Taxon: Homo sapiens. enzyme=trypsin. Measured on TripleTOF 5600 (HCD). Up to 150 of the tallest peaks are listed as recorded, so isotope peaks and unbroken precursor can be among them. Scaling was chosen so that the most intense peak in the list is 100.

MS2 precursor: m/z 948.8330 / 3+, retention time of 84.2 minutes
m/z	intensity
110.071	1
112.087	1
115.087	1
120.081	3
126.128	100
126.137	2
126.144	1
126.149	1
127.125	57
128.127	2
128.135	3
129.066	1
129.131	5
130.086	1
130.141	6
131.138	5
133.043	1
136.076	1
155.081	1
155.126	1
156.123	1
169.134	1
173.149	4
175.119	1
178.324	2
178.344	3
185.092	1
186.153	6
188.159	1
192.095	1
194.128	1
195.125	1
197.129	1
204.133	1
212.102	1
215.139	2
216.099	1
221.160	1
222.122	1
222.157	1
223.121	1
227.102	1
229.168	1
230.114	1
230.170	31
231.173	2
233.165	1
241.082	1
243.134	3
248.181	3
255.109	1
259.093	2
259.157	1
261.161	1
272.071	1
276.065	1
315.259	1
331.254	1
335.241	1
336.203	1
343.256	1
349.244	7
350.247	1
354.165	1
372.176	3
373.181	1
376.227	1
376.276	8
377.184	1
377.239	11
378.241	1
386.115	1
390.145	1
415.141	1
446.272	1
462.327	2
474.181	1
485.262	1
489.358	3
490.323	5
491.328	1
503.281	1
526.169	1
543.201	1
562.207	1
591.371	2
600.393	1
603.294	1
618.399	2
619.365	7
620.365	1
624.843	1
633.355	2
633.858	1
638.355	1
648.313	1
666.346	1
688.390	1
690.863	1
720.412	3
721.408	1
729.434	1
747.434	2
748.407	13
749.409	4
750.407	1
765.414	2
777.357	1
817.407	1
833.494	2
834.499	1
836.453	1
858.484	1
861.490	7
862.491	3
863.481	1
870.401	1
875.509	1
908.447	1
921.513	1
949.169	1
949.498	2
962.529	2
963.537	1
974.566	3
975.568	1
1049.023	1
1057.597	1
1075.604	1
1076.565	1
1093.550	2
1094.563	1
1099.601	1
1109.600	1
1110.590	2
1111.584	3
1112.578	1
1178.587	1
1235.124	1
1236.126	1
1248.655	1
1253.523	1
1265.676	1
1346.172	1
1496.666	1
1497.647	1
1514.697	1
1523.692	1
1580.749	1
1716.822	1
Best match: (tmt)-FLEELLTTQC(cam)DRFSQEEIK(tmt)
Match confidence: 99%
Formula: C120[13C]8H204N28[15N]2O40S
Precursor error: -0.3 ppm
Intensity explained: 81%
Bonds covered: 15 of 18
Protein match: Myosin regulatory light chain 11 (MYL11, Q96A32)
Organism: Homo sapiens
Observed mass: 2843.477 Da
Assignments: imm. R-NH3 = 112.09 | imm. F = 120.08 | tag reporter = 126.13 | tag reporter = 126.14 | tag reporter = 127.13 | tag reporter = 128.13 | tag reporter = 128.14 | tag reporter = 129.13 | tag reporter = 130.14 | tag reporter = 131.14 | imm. C(cam) = 133.04 | internal-LT-H2O = 197.13 | internal-TQ-H2O = 212.10 | internal-LT = 215.14 | internal-SQ = 216.10 | internal-TQ = 230.11 | tag ion = 230.17 | tag ion isotope = 231.17 | internal-EE-H2O = 241.08 | internal-LE = 243.13 | internal-EE = 259.09 | internal-C(cam)D = 276.07 | a1 = 349.24 | a1 isotope = 350.25 | internal-LEE-H2O = 354.17 | internal-LEE = 372.18 | internal-LEE isotope = 373.18 | y1 = 376.28 | b1 = 377.24 | b1 isotope = 378.24 | internal-TQC(cam) = 390.15 | a2 = 462.33 | internal-SQEE = 474.18 | internal-LEEL = 485.26 | y2 = 489.36 | b2 = 490.32 | b2 isotope = 491.33 | a3 = 591.37 | y3-H2O = 600.39 | y3 = 618.40 | b3 = 619.37 | b3 isotope = 620.37 | y8-NH3++ = 624.84 | y8++ = 633.36 | y8++ isotope = 633.86 | y9++ = 690.86 | a4 = 720.41 | y4-H2O = 729.43 | y4 = 747.43 | b4 = 748.41 | b4 isotope = 749.41 | b4 2nd isotope = 750.41 | a5 = 833.49 | a5 isotope = 834.50 | y5-NH3 = 858.48 | b5 = 861.49 | b5 isotope = 862.49 | y5 = 875.51 | y6 = 962.53 | y6 isotope = 963.54 | b6 = 974.57 | b6 isotope = 975.57 | y7 = 1109.60 | b18++ = 1235.12